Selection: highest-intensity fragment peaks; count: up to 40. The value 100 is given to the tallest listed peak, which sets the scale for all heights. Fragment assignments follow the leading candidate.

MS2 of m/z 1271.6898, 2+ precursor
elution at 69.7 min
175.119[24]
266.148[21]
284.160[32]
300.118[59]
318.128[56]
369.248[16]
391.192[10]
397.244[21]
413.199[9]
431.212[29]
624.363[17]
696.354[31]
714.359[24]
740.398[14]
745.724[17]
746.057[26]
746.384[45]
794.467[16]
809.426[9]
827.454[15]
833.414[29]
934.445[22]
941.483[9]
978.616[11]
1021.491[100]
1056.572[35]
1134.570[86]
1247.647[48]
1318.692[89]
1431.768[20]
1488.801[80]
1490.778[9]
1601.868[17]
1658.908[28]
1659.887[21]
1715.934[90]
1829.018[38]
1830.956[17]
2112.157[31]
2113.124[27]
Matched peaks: 175.119 = y1 +R, 391.192 = y3 +TD, 746.384 = y7, 833.414 = y8 +S, 934.445 = y9 +T, 1021.491 = y10 +S, 1134.570 = y11 +I, 1247.647 = y12 +I, 1318.692 = y13 +A, 1431.768 = y14 +I, 1488.801 = y15 +G, 1601.868 = y16 +L, 1658.908 = y17 +G, 1715.934 = y18 +G, 1829.018 = y19 +L, 2112.157 = y22 +PSV, 1056.572 = y22++, 318.128 = b3 +STE, 431.212 = b4 +L, 714.359 = b7 +PSV, 827.454 = b8 +L, 941.483 = b10 +GG, 300.118 = b3-H2O, 413.199 = b4-H2O, 696.354 = b7-H2O, 809.426 = b8-H2O, 266.148 = int. PSV-H2O, 284.160 = int. PSV, 397.244 = int. LPSV
Putative peptide: STELPSVLGGLGIAIISTSGGLQTDR (99%)
Modified residues: none
Molecular formula: C109H188N30O39
Precursor mass error: +0.0 ppm
Matched intensity: 85%
Cleavages seen: 17 of 25
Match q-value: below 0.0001
From protein: Small ribosomal subunit protein uS8 (rpsH, A0A9R0NRA1)

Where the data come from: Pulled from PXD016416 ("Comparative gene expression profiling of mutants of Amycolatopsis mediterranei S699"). The sample is from Amycolatopsis mediterranei S699. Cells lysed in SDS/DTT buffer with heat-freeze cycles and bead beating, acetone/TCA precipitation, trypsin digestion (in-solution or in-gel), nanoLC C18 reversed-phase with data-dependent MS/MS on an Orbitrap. Sample details: material: cells. Digested with trypsin. Measured on Q Exactive.